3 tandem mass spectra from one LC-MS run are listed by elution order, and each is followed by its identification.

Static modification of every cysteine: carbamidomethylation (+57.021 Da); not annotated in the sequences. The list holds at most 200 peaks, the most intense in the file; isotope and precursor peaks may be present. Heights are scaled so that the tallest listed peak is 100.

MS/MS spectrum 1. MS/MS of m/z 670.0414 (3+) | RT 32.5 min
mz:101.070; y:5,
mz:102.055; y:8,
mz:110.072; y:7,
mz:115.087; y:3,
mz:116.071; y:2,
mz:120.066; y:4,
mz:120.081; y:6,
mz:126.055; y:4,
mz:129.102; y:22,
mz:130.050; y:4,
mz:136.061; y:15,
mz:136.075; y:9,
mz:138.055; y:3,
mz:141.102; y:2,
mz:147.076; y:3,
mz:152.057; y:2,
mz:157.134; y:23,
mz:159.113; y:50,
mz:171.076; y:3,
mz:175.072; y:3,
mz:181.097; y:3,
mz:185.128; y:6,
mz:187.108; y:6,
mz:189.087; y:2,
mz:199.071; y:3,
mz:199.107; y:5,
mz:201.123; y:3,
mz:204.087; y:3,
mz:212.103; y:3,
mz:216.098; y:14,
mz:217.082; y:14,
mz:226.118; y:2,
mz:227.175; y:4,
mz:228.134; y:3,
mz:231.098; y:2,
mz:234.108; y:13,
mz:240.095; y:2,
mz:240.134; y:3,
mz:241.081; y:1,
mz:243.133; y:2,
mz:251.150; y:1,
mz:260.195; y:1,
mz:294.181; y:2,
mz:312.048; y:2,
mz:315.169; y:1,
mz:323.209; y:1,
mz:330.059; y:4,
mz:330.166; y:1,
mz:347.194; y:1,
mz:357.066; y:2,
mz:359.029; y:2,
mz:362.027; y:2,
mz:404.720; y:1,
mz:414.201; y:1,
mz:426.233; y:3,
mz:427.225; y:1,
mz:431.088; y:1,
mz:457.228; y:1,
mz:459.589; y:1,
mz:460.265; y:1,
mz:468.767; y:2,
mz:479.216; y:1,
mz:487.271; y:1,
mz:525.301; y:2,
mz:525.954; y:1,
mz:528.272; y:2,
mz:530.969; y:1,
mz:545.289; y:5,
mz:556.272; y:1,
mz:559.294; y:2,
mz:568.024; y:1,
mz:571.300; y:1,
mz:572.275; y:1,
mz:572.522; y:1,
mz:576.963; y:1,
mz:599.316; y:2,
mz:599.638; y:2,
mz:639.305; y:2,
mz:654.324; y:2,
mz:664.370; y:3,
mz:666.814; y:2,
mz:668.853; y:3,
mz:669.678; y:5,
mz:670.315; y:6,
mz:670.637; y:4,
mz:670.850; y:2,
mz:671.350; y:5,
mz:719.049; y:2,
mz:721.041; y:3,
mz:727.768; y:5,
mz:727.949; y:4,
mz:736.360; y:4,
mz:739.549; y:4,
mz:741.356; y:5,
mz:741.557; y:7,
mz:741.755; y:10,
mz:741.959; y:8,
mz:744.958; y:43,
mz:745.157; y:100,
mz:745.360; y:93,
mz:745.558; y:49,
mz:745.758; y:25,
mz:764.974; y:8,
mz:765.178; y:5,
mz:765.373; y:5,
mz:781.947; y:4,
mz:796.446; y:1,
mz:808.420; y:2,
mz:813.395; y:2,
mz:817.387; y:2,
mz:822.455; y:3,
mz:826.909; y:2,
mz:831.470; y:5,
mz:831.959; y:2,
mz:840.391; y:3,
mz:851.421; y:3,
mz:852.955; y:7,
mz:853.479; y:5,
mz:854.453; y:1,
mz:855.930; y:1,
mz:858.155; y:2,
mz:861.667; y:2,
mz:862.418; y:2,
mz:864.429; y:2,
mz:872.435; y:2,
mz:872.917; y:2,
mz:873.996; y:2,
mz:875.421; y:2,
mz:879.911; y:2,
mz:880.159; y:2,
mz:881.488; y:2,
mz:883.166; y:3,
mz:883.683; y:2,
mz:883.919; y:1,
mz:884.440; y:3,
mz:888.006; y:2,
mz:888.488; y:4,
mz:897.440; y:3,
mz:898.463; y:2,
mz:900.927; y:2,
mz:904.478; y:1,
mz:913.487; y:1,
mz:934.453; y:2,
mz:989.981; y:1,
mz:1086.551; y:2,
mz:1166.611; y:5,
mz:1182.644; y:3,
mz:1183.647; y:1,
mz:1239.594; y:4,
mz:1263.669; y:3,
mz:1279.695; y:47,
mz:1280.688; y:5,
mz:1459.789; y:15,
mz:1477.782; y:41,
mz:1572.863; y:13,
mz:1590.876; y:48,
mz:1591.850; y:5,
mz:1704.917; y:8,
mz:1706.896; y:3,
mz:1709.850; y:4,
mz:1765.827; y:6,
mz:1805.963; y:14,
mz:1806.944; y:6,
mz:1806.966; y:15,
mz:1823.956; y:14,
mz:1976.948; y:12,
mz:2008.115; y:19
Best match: PPKKNQDKTEIPTINTIA - probable, 90%
Monoisotopic mass: 2007.1001 Da | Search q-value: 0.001 | Organism: Bos taurus | Precursor neutral mass: 2007.102 Da
Peaks accounted for:
  1590.876 b14
  1279.695 b11
  1477.782 b13
  1459.789 b13-H2O
  1806.966 b16 13C
  1805.963 b16
  1572.863 b14-H2O
  1704.917 b15
  102.055 Imm-E
  852.955 b15++
  185.128 y2-H2O
  101.070 Imm-Q
  1280.688 b11 13C
  1166.611 b10
  664.370 precursor-NH3+++
  426.233 internal-PTIN
  808.420 b7
  468.767 b8++
  323.209 b3
  404.720 b7++

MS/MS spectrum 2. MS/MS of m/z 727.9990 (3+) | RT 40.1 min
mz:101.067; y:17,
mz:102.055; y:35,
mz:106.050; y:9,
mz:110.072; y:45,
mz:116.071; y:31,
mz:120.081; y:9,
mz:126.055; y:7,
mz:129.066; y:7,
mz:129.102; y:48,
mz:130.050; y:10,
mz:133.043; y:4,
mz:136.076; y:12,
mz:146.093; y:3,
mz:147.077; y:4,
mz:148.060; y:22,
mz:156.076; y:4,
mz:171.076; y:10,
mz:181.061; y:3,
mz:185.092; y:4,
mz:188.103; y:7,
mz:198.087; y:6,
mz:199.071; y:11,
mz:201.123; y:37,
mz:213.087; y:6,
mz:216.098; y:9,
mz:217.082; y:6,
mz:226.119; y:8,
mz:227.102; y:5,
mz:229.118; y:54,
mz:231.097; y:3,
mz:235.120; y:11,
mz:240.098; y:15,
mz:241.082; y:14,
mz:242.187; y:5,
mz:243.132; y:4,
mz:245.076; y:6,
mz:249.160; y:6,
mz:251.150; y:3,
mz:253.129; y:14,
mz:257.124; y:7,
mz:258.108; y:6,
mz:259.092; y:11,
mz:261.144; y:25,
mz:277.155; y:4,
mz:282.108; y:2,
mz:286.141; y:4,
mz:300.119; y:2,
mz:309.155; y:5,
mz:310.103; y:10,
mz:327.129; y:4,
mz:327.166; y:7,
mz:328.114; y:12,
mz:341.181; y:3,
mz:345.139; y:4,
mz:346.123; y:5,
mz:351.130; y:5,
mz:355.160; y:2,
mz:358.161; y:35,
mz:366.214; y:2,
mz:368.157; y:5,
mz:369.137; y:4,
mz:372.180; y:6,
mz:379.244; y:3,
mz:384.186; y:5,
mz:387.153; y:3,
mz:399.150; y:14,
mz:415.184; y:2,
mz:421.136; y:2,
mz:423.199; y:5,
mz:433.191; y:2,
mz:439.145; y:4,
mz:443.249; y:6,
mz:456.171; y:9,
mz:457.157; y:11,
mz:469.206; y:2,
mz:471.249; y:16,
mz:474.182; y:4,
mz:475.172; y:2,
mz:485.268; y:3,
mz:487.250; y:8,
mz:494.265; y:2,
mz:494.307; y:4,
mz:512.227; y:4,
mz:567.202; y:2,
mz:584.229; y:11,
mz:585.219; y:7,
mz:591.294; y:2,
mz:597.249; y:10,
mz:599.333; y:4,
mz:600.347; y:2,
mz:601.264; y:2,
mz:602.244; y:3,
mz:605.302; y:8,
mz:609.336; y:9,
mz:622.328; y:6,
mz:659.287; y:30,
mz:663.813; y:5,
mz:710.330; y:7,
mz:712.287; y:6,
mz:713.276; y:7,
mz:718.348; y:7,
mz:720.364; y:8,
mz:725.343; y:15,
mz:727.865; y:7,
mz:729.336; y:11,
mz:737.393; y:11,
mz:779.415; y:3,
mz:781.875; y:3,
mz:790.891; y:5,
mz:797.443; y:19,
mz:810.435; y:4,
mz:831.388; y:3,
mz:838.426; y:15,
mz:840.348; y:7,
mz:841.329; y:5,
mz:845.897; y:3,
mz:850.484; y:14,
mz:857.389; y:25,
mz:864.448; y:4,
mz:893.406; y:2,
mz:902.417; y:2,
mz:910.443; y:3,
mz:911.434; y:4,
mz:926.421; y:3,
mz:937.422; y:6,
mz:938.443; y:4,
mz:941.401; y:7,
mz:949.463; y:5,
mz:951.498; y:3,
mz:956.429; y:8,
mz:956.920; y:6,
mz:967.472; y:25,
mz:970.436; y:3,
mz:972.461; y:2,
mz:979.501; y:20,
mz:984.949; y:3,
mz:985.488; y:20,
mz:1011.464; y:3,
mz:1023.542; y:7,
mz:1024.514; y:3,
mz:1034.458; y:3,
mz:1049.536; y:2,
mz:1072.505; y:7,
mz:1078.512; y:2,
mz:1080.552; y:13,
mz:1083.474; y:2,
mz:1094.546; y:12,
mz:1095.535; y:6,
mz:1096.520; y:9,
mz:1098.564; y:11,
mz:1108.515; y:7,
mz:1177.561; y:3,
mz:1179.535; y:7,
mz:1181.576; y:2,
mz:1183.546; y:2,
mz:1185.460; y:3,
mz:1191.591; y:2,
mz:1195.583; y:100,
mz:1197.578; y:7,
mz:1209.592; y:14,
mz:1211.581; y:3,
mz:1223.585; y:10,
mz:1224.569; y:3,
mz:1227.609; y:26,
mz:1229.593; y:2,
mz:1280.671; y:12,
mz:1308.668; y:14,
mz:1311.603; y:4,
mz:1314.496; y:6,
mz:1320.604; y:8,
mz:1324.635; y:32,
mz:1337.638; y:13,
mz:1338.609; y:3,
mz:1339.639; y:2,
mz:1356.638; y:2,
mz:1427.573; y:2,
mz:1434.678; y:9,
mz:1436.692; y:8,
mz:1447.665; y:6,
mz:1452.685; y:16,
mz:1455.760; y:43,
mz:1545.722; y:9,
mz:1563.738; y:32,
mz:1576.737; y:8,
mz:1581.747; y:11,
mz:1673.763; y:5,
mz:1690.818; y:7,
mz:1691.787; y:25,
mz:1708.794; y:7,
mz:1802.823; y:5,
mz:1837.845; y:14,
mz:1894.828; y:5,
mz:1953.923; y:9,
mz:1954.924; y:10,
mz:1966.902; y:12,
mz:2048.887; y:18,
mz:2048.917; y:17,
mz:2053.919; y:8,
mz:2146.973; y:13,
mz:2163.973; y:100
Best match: QSEEQQQTEDELQDKIHP - confident, 99%
Monoisotopic mass: 2180.9822 Da | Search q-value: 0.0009 | Organism: Bos taurus | Precursor neutral mass: 2180.975 Da
Peaks accounted for:
  110.072 Imm-H
  358.161 internal-DEL
  102.055 Imm-E
  1563.738 y13-NH3
  1324.635 y11
  116.071 y1
  1691.787 y14-NH3
  979.501 y8
  2048.917 b17-H2O
  1452.685 y12
  1837.845 y15
  253.129 y2
  850.484 y7
  1966.902 y16
  1094.546 y9
  328.114 b3-NH3
  235.120 y2-H2O
  457.157 b4-NH3
  199.071 b2-NH3
  737.393 y6
  584.229 b5-H2O
  1223.585 y10
  609.336 y5
  216.098 b2
  1434.678 y12-H2O
  456.171 b4-H2O
  2053.919 y17
  720.364 y6-NH3
  956.429 b16-H2O++
  1690.818 y14-H2O
  1708.794 y14
  941.401 b8-H2O
  585.219 b5-NH3
  840.348 b7-H2O
  713.276 b6-NH3
  188.103 a2
  718.348 y12-NH3++
  712.287 b6-H2O
  198.087 b2-H2O
  1314.496 b11-H2O
  790.891 y13++
  346.123 internal-SEE
  841.329 b7-NH3
  474.182 b4
  369.137 internal-EEQ-H2O
  494.307 y4
  327.129 b3-H2O
  345.139 b3
  781.875 y13-H2O++
  602.244 b5
  1185.460 b10-H2O
  845.897 y14-H2O++
  379.244 internal-KIH
  485.268 internal-LQDK
  387.153 internal-EEQ
  366.214 y3
  1427.573 b12-H2O

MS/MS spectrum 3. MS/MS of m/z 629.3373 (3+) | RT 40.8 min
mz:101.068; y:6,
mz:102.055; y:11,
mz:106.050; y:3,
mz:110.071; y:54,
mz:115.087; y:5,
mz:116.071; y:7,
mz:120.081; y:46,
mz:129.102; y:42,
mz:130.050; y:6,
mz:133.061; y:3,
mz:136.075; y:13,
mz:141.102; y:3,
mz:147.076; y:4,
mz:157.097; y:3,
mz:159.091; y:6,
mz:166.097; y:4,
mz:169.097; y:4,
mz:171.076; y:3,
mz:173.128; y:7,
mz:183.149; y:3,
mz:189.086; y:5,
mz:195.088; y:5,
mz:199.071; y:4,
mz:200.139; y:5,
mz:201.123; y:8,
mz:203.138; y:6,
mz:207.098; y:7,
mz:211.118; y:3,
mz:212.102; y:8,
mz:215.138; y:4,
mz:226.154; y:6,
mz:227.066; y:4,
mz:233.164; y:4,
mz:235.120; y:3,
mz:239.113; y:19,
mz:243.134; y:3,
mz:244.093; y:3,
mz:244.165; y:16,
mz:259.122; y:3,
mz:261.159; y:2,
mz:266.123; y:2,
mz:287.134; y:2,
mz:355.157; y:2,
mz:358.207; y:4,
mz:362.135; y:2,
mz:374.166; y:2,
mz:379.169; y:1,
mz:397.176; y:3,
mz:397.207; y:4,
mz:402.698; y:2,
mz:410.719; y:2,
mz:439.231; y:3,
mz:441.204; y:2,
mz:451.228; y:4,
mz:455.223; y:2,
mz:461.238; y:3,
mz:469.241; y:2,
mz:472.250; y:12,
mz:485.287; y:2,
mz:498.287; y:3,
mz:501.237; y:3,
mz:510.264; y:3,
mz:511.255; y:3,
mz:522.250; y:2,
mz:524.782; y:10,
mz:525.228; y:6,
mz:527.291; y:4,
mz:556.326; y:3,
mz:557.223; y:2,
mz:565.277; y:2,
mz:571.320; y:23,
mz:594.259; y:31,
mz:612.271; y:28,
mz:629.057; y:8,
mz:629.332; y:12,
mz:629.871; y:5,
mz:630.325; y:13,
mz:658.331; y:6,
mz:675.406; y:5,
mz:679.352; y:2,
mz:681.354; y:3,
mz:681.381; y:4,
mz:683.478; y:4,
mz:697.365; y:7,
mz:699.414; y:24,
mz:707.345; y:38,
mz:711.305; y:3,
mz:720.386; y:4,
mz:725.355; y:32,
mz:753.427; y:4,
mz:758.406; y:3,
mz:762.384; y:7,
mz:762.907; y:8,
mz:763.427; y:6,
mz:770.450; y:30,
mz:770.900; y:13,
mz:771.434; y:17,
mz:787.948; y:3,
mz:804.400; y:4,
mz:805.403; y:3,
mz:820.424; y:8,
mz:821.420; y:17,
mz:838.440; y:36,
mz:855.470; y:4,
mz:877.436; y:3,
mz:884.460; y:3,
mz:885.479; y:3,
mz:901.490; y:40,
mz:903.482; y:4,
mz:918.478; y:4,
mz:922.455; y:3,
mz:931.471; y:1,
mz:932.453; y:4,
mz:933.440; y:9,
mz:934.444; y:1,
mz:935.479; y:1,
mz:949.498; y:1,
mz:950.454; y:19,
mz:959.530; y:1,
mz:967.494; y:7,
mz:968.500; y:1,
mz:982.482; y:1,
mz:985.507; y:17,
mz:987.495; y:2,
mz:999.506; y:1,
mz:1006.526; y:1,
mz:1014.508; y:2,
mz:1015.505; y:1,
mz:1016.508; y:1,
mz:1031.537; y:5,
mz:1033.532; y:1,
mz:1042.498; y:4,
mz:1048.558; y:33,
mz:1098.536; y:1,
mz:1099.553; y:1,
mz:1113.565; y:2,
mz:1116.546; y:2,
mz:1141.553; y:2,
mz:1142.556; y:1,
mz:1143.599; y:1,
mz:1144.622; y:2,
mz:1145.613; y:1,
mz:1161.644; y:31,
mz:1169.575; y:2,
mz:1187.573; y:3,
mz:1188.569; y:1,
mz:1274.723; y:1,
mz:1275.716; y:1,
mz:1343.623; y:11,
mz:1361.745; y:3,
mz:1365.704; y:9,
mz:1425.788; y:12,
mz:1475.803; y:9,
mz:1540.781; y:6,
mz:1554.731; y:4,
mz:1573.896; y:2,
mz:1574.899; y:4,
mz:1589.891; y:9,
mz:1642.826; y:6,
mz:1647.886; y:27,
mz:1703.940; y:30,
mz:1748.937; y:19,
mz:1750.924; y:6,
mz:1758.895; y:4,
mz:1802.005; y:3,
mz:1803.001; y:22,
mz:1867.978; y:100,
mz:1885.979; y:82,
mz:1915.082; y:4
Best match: HTSAQSILFMAKVNNPK - confident, 99%
Monoisotopic mass: 1884.9880 Da | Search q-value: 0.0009 | Organism: Mus musculus | Precursor neutral mass: 1884.990 Da
Peaks accounted for:
  1885.979 precursor
  110.071 Imm-H
  120.081 Imm-F
  129.102 y1-H2O
  901.490 y8
  707.345 b7-H2O
  838.440 b8
  1048.558 y9
  725.355 b7
  1161.644 y10
  594.259 b6-H2O
  770.450 y7
  612.271 b6
  1647.886 y15
  699.414 y6
  571.320 y5
  1748.937 y16
  239.113 b2
  821.420 b8-NH3
  985.507 b9
  244.165 y2
  472.250 y4
  629.332 precursor+++
  524.782 y9++
  212.102 internal-NP
  201.123 internal-SI
  820.424 b8-H2O
  697.365 a7
  967.494 b9-H2O
  173.128 internal-SI-CO
  226.154 y2-H2O
  1642.826 b15
  200.139 internal-AK
  1031.537 y9-NH3
  189.086 internal-TS
  233.164 internal-LF-CO
  358.207 y3
  681.381 y12++
  753.427 y7-NH3
  884.460 y8-NH3
  171.076 internal-TS-H2O
  211.118 a2
  261.159 internal-LF
  455.223 y4-NH3
  374.166 internal-SAQS
  1144.622 y10-NH3
  410.719 b8-H2O++
  287.134 internal-SAQ
  1116.546 b10
  1169.575 b11-H2O
  379.169 b4-H2O
  1098.536 b10-H2O
  1275.716 y11 13C
  1274.723 y11
  968.500 b9-H2O 13C

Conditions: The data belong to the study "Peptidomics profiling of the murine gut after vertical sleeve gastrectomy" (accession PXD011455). This sample is of Mus musculus origin. The study asks whether raised plasma GLP-1 and PYY after bariatric surgery come from changes in gut hormone production. Peptides were profiled in stomach, intestinal regions and pancreas of mice after vertical sleeve gastrectomy or sham surgery. Note that the peptides were measured with no protease digestion. These spectra were measured on Q Exactive.